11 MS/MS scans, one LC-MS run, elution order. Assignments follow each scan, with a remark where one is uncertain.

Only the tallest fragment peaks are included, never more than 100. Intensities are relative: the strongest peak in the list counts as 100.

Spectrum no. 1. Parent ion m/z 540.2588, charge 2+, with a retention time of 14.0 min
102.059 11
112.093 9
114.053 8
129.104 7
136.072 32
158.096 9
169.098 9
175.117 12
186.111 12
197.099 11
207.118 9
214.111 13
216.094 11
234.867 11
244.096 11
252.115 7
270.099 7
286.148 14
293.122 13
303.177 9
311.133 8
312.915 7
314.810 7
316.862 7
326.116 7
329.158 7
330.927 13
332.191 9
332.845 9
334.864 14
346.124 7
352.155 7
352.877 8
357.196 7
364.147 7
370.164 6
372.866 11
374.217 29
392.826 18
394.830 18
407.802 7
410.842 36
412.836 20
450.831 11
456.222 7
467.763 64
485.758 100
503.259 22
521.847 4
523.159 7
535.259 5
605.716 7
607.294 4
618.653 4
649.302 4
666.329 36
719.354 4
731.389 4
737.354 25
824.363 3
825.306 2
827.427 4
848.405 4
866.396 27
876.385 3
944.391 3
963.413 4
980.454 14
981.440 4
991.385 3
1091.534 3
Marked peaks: 175.12: y1, 286.15: y3-17, 303.18: y3, 374.22: y4, 503.26: y5, 649.30: y6-17, 666.33: y6, 719.35: y7-18, 737.35: y7, 848.41: y8-18, 866.40: y8, 963.41: y9-17, 980.45: y9
Likeliest peptide: VNEAYEAGAR
Conf.: almost certain, 99%
Order not shown by the fragments: G8-A9

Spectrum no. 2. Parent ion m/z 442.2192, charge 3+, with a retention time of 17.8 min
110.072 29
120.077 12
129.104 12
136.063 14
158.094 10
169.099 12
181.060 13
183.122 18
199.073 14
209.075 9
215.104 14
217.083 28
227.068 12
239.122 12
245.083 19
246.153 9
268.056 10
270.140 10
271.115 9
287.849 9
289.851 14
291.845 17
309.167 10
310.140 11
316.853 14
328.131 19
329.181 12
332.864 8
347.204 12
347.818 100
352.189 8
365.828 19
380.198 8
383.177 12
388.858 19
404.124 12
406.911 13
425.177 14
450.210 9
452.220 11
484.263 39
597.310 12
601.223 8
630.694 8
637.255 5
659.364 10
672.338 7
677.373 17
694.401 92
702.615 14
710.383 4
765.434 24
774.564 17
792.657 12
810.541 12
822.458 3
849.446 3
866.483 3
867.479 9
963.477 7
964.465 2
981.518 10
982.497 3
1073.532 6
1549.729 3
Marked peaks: 110.07: imm H, 158.09: y1-17, 215.10: b2, 246.15: y2, 347.20: y3, 484.26: y4, 677.37: y6-17, 694.40: y6, 765.43: y7, 849.45: y8-17, 866.48: y8, 981.52: y9
Likeliest peptide: VDEDTAPIHTAR
Conf.: almost certain, 99%
Order not shown by the fragments: V1-D2, P7-I8, A11-R12

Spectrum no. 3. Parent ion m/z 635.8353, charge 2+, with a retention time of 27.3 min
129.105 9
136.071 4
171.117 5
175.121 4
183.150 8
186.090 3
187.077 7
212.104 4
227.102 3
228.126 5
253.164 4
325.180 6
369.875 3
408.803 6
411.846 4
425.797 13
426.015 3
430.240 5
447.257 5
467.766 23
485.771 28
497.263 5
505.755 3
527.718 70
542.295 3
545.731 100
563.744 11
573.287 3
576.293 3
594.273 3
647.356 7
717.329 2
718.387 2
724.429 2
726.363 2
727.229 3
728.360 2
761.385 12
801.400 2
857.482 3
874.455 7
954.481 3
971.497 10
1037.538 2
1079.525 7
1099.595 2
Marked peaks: 447.26: y4, 576.29: y5, 761.39: y7, 874.46: y8, 954.48: y9-17, 971.50: y9
Likeliest peptide: LGEPLNAEQTAK
Conf.: highly likely, 90%
Order not shown by the fragments: L1-E3, N6-A7, Q9-K12

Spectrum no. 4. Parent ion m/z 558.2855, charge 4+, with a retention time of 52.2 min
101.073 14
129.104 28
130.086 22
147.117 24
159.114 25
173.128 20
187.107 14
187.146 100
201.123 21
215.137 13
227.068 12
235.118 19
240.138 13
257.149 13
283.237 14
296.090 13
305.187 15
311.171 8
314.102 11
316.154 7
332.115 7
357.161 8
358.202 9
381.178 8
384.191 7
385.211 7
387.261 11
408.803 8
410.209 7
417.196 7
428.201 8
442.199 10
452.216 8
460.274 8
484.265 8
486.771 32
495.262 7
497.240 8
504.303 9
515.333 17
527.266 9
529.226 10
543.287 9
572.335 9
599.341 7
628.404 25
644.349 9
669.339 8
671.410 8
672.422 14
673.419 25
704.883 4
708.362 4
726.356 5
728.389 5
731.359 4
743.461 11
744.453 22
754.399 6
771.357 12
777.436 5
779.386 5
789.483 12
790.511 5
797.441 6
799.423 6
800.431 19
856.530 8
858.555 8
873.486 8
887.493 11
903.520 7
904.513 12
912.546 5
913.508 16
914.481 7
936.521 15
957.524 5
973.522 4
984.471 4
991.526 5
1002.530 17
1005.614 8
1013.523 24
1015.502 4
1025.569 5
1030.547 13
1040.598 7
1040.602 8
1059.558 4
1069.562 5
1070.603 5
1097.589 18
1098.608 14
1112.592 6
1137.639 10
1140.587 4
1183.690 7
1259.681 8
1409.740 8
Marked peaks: 129.10: y1-18, 130.09: y1-17, 187.15: a2, 201.12: y2-17, 215.14: b2, 305.19: y3, 358.20: y4-18, 644.35: y7-17, 708.36: y13(2+), 789.48: y8, 903.52: y9, 1040.60: y10, 1137.64: y11
Likeliest peptide: TIEDSIVGM[+15.9949]MPHNKLTAASAK
Conf.: about even, 50%
Close rivals: TIEDSIVGMM[+15.9949]PHNKLTAASAK - about even, 40%
These differ only in where the modification sits.

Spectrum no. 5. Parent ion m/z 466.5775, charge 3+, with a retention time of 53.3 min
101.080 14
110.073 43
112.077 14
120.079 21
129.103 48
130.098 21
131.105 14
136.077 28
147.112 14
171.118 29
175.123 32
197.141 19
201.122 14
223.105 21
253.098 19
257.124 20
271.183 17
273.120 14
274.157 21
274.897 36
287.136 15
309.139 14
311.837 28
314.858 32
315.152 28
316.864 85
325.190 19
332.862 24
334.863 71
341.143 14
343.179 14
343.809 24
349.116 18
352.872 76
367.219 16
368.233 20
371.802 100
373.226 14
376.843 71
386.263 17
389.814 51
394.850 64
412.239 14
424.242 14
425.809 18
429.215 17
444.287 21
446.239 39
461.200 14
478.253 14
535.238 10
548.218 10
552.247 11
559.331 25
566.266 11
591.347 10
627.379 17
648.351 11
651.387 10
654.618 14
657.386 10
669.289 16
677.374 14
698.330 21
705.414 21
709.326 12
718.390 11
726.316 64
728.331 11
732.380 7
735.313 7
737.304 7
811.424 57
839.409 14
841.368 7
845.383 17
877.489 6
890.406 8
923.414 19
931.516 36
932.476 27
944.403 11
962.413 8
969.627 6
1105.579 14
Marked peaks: 136.08: imm Y, 175.12: y1, 273.12: y2-17, 343.18: b3, 429.22: y4-17, 446.24: y4, 559.33: y5, 669.29: b5, 698.33: a6, 726.32: b6, 839.41: b7
Likeliest peptide: ARDYYGILGVDR
Conf.: highly likely, 90%
Order not shown by the fragments: A1-D3, G9-D11

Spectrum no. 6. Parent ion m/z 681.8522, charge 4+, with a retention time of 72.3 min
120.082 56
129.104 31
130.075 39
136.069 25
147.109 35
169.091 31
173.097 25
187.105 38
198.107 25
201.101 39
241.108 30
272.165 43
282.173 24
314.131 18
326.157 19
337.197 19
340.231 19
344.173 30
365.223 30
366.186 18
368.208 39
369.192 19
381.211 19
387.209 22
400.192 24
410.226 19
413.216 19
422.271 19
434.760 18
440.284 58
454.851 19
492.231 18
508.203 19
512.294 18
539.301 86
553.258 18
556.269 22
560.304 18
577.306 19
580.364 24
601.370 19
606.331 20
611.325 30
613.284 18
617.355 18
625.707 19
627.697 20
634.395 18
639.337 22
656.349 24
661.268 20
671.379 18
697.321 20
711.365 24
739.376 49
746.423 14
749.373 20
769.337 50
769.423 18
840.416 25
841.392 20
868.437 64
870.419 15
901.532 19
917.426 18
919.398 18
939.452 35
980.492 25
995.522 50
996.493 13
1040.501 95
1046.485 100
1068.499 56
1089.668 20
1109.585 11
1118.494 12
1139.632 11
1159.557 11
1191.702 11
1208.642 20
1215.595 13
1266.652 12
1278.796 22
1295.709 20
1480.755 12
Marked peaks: 129.10: y1-18, 539.30: b5, 739.38: b7, 939.45: b9, 1040.50: a10, 1046.49: y9, 1068.50: b10, 1159.56: y10, 1215.60: b23-17(2+)
Likeliest peptide: VREPGAEEAELTGILLPGDREVDMK
Conf.: highly likely, 90%
Order not shown by the fragments: V1-G5, A6-E7, E8-A9, L11-L15, P17-K25

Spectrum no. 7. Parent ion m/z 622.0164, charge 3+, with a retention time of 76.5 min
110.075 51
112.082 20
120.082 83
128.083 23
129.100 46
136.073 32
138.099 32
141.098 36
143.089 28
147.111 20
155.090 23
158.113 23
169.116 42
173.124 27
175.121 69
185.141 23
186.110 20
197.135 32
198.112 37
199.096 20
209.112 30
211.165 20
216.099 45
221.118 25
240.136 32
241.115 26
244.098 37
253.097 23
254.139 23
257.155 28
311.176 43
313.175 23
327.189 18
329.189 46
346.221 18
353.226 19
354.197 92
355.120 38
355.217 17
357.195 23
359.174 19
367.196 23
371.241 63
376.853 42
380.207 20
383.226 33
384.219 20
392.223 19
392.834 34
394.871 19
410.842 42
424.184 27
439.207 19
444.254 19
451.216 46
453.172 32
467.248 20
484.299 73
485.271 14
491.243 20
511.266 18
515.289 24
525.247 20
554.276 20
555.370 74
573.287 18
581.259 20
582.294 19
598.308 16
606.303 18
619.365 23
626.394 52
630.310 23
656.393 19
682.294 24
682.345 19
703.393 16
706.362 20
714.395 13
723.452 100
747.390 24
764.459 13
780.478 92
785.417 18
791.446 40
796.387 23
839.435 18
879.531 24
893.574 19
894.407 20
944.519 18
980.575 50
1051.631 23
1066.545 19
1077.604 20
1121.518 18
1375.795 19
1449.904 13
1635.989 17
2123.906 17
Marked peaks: 175.12: y1, 216.10: b2, 240.14: int PAA, 311.18: b3-18, 329.19: b3, 371.24: y3, 555.37: y5, 626.39: y6, 723.45: y7, 780.48: y8, 796.39: b7-17, 893.57: y9, 980.58: y10, 1051.63: y11, 1066.55: b10-18
Likeliest peptide: NTIQDQLASIGPAALPVR
Conf.: almost certain, 99%
Order not shown by the fragments: N1-T2, Q4-L7, A14-L15, P16-V17

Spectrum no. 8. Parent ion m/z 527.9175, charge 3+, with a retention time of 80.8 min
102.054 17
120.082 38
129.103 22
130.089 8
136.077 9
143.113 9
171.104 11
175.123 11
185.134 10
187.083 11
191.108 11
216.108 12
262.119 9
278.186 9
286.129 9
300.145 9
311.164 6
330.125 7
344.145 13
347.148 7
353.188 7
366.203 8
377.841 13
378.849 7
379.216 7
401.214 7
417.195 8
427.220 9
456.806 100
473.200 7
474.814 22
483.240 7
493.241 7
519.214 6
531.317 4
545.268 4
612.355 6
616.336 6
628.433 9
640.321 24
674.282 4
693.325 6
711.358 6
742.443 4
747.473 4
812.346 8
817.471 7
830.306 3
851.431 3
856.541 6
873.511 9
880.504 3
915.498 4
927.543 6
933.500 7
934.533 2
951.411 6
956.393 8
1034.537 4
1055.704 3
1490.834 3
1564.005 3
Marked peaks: 102.05: imm E, 120.08: imm F, 129.10: y1-18, 493.24: y4, 640.32: y5, 693.33: y6-18, 711.36: y6, 951.41: y8-18
Likeliest peptide: IGLDDVEEAFNTMK
Conf.: about even, 60%
Close rivals: other - about even, 40%

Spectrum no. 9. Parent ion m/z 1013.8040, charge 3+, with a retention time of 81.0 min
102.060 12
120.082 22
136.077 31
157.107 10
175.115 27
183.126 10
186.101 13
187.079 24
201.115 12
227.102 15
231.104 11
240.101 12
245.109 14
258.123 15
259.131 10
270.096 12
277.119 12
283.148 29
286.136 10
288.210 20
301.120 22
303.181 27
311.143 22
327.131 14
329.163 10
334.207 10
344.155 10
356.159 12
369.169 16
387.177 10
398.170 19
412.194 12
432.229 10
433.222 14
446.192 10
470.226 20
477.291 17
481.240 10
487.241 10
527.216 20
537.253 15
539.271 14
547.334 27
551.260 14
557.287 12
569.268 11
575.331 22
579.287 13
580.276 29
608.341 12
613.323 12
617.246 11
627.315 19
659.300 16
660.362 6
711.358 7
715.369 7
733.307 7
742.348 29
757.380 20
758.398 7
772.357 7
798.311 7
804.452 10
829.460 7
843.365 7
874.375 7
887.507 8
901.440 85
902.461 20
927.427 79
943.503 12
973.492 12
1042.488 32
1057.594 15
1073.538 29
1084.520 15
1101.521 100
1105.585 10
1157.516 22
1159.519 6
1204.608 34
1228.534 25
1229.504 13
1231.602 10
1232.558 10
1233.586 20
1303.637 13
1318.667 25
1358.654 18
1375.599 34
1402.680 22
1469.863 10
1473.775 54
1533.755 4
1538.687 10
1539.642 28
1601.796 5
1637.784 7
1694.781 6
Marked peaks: 120.08: imm F, 136.08: imm Y, 157.11: y1-18, 303.18: y2, 327.13: int PGGD, 481.24: int VYFA, 547.33: a5, 551.26: b11(2+), 575.33: b5, 579.29: y4, 742.35: y5, 901.44: b9, 927.43: y7, 1073.54: a11, 1084.52: b11-17, 1101.52: b11, 1228.53: y10, 1232.56: b12, 1375.60: y11, 1402.68: b14
Likeliest peptide: VRFTAPGGDAEMLGVYFADDGQYFEQR
Conf.: highly likely, 90%
Order not shown by the fragments: V1-A5, P6-D9, A10-E11, L13-G14, V15-Y16, A18-D20, G21-Q22, F24-E25, Q26-R27

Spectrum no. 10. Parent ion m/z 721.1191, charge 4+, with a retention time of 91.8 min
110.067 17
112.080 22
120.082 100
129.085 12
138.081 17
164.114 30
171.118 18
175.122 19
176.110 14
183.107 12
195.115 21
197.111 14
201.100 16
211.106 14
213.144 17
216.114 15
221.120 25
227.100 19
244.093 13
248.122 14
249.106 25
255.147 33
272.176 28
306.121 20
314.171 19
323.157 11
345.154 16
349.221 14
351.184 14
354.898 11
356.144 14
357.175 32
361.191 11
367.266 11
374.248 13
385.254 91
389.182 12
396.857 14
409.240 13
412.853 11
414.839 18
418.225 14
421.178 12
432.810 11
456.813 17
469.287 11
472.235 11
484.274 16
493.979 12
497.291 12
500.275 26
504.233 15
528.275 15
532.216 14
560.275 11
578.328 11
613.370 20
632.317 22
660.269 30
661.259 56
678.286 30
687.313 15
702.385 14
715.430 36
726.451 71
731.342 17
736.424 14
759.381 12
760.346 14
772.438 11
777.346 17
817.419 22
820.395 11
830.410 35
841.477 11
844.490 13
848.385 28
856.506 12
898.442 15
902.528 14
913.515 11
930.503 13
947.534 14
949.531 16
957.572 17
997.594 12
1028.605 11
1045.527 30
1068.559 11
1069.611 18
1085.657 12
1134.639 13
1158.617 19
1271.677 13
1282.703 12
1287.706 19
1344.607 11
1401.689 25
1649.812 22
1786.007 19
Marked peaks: 120.08: imm F, 175.12: y1, 255.15: y2-17, 272.18: y2, 306.12: b3-17, 356.14: int PEE, 357.18: int NEL, 385.25: y3, 389.18: b7(2+), 409.24: y10(3+), 500.28: y4, 532.22: b5-17, 613.37: y5, 660.27: b6-18, 661.26: b6-17, 678.29: b6, 702.39: y18(3+), 726.45: y6, 777.35: b7, 820.40: a8, 841.48: y7, 848.39: b8, 1158.62: y20-17(2+), 1282.70: y11
Likeliest peptide: QHGPEEVAFTNELFGRVEDLLDLPR
Conf.: almost certain, 99%
Order not shown by the fragments: Q1-E6, F9-F14, R16-E18

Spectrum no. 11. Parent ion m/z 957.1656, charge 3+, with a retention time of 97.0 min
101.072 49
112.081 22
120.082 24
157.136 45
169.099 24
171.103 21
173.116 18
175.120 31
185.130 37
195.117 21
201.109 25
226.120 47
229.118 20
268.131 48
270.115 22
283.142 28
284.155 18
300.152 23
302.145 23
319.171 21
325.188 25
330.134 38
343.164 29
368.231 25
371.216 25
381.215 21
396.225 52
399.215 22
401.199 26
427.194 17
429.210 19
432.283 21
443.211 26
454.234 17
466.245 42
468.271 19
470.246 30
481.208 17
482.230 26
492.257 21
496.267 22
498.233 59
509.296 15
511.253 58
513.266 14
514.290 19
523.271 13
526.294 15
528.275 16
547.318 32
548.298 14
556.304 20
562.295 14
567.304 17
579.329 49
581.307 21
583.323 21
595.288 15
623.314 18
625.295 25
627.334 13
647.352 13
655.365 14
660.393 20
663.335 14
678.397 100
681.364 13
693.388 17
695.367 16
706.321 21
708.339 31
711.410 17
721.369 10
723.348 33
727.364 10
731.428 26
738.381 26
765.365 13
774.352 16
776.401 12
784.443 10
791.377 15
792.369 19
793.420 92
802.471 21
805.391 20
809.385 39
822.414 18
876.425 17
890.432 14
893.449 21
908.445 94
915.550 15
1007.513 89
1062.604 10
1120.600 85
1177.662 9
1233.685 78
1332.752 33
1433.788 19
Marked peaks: 101.07: imm Q, 120.08: imm F, 427.19: b4, 432.28: y4, 481.21: b5-17, 498.23: b5, 547.32: y5, 595.29: b6, 660.39: y6, 706.32: b7-17, 723.35: b7, 731.43: y7, 784.44: y8-18, 802.47: y8, 805.39: b8-17, 822.41: b8, 876.43: b9-17, 893.45: b9, 915.55: y9, 1062.60: y10, 1177.66: y11
Likeliest peptide: PTNNAPQVAINDIGSAEDFLAAIDATIK
Conf.: highly likely, 90%
Order not shown by the fragments: P1-N4, I10-E17, A25-K28

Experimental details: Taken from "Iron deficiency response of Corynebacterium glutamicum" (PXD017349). Organism(s): Corynebacterium glutamicum ATCC 13032. Sample conditions: strain: ATCC 13032; genotype: wild type; material: cells; medium: glucose minimal medium; time: late exponential phase; treatment: regular iron; dose: 36 µM iron. The protein sample was treated with trypsin for digestion. The mass spectrometer was TripleTOF 6600.